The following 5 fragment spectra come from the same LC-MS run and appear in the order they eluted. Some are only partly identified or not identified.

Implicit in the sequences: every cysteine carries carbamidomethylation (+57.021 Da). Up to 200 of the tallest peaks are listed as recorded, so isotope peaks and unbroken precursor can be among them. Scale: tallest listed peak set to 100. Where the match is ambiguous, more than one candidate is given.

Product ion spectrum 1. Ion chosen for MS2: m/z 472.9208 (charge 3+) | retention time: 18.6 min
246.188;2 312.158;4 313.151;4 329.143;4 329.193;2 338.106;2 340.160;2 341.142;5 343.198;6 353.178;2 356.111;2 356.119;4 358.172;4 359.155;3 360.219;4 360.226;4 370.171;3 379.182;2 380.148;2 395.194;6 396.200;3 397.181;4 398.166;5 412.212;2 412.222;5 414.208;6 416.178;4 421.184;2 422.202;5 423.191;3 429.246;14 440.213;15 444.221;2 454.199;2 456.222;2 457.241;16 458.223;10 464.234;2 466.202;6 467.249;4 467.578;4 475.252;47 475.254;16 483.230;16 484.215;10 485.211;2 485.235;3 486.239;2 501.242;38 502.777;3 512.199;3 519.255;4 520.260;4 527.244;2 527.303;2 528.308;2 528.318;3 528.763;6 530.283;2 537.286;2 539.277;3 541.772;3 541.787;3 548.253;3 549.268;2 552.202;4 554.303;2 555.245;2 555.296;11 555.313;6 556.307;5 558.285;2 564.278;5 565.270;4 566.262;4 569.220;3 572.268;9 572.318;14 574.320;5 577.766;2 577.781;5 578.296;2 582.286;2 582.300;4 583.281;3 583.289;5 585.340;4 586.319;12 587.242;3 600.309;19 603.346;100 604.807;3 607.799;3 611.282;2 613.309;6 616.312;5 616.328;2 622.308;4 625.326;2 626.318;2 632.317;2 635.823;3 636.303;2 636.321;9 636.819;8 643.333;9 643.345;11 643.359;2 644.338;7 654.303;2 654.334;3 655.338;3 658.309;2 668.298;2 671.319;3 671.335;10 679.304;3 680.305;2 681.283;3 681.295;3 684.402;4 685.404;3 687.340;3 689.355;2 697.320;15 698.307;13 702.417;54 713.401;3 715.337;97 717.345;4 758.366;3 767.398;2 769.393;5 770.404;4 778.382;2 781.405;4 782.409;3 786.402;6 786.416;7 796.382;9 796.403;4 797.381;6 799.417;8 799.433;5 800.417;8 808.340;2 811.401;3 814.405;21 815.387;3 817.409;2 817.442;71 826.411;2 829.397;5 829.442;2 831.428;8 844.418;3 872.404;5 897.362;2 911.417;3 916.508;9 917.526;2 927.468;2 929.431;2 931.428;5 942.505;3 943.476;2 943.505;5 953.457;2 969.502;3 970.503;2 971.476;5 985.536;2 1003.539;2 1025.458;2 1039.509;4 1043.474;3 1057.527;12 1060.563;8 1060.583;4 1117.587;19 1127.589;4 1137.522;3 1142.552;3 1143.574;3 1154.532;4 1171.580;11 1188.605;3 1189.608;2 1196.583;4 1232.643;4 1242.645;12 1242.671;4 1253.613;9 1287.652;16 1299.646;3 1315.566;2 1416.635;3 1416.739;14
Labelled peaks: none
Call: no confident match

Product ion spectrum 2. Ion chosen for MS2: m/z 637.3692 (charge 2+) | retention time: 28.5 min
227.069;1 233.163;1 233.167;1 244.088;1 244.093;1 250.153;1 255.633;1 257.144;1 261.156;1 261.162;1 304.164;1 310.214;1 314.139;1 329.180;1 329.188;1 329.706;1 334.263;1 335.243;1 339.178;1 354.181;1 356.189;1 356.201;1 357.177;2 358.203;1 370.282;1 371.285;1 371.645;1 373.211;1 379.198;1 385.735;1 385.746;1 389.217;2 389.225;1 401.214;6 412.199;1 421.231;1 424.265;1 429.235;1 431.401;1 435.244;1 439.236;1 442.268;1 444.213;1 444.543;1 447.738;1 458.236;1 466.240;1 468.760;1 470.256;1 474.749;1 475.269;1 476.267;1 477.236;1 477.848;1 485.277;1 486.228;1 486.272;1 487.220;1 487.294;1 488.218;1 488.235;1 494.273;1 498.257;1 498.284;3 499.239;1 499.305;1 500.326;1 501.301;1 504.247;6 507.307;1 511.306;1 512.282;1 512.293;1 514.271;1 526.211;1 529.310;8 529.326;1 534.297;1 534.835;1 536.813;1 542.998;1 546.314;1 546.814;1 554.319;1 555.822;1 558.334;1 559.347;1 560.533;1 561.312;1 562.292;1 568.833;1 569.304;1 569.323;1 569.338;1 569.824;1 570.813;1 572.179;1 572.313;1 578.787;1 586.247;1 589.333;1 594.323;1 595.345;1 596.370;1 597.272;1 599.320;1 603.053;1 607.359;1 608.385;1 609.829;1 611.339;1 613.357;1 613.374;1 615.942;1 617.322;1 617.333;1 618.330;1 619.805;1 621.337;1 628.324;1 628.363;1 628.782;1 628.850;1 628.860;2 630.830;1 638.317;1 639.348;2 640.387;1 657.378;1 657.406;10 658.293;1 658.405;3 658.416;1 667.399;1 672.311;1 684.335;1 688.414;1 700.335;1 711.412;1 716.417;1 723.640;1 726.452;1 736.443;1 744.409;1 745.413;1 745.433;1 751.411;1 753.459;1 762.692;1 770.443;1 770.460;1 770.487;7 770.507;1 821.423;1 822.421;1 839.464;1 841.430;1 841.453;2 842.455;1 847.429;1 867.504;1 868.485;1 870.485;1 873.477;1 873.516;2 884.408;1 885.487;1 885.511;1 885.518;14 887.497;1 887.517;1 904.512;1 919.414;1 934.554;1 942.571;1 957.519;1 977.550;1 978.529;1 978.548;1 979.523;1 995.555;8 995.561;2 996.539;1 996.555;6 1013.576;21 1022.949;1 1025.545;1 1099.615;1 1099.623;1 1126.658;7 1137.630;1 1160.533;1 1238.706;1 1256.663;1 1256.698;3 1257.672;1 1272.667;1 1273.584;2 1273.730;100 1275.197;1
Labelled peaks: none
Call: no reliable match

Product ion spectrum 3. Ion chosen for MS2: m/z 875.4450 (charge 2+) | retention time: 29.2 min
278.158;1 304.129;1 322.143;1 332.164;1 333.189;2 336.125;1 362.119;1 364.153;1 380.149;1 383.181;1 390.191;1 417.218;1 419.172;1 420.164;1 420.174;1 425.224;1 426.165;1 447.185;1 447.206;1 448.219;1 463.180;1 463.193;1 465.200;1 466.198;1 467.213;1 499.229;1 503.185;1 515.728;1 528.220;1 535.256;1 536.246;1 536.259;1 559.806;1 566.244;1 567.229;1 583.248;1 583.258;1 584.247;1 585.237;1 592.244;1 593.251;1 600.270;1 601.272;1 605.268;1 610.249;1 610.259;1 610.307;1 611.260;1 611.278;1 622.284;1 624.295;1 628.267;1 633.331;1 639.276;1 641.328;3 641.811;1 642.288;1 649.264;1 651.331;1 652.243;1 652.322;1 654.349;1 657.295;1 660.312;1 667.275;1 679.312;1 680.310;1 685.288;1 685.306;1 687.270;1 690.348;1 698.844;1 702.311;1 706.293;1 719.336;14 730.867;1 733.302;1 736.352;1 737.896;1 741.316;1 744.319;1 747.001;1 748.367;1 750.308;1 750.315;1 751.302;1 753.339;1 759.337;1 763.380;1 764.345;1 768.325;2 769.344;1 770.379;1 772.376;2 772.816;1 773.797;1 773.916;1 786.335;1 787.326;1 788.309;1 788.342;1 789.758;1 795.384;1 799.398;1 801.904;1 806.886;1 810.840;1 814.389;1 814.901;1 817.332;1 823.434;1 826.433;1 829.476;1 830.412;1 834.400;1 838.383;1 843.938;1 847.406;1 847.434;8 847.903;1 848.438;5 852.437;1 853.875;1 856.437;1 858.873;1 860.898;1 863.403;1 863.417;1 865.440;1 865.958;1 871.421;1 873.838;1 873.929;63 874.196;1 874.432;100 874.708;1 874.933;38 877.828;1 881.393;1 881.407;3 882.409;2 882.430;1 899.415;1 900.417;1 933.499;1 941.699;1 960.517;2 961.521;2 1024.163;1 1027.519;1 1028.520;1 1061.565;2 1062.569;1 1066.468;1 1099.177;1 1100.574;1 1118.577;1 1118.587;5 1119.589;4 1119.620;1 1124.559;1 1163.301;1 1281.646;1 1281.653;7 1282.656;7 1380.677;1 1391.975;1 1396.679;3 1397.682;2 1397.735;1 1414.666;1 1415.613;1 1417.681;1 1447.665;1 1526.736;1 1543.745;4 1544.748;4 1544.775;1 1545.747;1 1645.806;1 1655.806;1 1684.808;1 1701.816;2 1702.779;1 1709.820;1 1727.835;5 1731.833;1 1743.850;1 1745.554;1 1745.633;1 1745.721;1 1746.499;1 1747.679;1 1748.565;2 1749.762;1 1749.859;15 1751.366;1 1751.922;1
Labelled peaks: none
Call: unassigned

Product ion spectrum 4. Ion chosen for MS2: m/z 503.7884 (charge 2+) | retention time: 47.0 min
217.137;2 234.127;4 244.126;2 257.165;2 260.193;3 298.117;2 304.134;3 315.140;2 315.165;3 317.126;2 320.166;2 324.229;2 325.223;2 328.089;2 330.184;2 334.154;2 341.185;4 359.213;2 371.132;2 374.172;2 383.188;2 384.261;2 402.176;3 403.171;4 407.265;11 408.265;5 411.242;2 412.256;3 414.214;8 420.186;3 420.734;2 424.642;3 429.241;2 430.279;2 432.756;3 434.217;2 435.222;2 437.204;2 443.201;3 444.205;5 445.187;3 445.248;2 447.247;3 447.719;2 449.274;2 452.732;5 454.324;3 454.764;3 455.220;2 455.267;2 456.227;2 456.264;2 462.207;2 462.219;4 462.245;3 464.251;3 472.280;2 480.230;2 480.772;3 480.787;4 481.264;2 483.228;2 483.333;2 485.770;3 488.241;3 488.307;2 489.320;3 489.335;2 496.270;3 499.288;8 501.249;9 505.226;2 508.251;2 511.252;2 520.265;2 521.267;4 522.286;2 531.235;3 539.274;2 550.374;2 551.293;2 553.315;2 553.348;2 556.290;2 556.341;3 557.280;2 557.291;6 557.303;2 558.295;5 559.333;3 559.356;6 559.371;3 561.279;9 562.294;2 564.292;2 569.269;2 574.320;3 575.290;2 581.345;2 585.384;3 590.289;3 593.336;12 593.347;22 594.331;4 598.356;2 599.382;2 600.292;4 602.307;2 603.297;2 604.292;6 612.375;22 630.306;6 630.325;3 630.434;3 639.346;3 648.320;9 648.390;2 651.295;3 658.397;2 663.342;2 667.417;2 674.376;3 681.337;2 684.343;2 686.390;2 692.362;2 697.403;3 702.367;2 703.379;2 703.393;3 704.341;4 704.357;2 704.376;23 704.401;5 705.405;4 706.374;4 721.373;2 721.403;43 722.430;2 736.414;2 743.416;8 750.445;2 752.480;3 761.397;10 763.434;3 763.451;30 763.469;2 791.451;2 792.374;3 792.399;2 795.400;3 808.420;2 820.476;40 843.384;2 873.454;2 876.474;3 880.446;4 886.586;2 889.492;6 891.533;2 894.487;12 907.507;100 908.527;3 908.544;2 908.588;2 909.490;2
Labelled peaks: 260.19 = y2, 407.27 = y3, 593.35 = y4, 721.40 = y5, 820.48 = y6, 907.51 = y7, 704.38 = y5-NH3, 889.49 = y7-H2O, 445.25 = y7-H2O²⁺, 315.17 = int(SVQ), 414.21 = int(VQW), 501.25 = int(SVQW), 408.27 = y3 M+1
Call: VSVQWFLK
Assignment confidence: almost certain
Runners-up: none
Modifications: none
Precursor error: -2.5 ppm
Matched intensity: 36%
Backbone bonds with an ion: 6 of 7
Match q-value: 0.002
Source protein: Valine--tRNA ligase (valS, A0A3M7L923)

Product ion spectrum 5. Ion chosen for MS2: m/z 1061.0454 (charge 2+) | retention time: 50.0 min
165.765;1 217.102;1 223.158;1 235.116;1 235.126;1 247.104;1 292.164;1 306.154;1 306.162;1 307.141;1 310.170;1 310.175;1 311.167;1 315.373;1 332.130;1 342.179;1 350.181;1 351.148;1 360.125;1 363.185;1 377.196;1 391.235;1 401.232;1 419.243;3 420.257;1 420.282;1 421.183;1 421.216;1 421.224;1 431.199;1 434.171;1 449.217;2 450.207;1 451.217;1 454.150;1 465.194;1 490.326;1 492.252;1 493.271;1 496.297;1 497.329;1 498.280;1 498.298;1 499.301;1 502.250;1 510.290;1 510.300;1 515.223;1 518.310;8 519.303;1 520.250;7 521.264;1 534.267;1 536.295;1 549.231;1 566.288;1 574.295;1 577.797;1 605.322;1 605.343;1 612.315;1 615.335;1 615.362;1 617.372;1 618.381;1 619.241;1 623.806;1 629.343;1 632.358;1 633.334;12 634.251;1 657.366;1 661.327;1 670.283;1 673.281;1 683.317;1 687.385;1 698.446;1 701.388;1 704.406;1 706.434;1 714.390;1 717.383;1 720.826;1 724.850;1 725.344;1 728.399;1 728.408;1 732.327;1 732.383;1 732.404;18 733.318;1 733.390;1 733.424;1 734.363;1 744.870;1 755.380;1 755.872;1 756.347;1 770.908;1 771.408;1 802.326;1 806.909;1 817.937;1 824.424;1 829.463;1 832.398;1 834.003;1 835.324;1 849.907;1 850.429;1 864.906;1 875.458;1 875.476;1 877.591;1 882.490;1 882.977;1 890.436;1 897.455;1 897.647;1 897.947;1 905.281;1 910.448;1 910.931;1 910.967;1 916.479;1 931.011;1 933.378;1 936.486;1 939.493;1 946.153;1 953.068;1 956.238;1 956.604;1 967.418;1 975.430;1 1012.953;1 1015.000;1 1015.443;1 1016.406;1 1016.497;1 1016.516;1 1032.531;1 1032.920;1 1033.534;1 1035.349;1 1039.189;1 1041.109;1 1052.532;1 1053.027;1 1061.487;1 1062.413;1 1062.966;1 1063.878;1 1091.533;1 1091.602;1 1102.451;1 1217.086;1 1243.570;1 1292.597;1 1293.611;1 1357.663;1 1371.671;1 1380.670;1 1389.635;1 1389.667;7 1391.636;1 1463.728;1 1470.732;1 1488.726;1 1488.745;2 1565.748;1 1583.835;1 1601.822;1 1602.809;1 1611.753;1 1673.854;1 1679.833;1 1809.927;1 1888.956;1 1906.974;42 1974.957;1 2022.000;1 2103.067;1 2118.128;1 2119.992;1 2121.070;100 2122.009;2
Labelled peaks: none
Call: no confident match

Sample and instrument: The sample was taken from Chryseobacterium nematophagum. Sample details: material: culture supernatant (secreted proteins); time: overnight culture; extract: TCA precipitation. Digestion enzyme: trypsin. For these measurements the instrument was timsTOF HT.